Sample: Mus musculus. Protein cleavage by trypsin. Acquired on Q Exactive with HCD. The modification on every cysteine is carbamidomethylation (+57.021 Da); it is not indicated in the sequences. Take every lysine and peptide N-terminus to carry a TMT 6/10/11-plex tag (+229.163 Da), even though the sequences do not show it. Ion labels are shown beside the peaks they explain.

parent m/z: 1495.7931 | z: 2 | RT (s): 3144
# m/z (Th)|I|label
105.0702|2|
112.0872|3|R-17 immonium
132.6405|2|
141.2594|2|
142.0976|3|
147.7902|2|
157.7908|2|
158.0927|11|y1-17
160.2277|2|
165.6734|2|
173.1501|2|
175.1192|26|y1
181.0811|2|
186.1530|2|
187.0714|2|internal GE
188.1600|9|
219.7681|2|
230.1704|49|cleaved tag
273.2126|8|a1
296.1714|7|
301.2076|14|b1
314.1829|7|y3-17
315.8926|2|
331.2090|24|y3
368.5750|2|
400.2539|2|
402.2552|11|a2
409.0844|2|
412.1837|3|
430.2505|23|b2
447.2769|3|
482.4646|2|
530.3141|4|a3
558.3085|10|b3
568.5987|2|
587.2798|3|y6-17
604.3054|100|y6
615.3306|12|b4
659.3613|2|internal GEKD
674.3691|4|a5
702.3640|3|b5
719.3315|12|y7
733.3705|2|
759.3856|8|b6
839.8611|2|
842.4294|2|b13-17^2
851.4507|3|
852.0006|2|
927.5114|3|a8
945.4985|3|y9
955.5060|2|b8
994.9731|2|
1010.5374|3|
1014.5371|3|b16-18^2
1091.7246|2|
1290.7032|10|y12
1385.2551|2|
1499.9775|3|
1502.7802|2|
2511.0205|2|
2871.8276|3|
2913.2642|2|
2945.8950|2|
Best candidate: AEQGSGPVSGEKDVVFLIDGSEGVR (almost certain)
PTMs: only the fixed ones
Molecular formula: C124[13C]8H214N32[15N]2O44
Theoretical neutral mass: 2989.5762 Da
Error: -1.5 ppm
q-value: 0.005
Source protein: Collagen alpha-3(VI) chain (Col6a3, E9PWQ3)
Taxon: Mus musculus
Precursor neutral mass: 2989.572 Da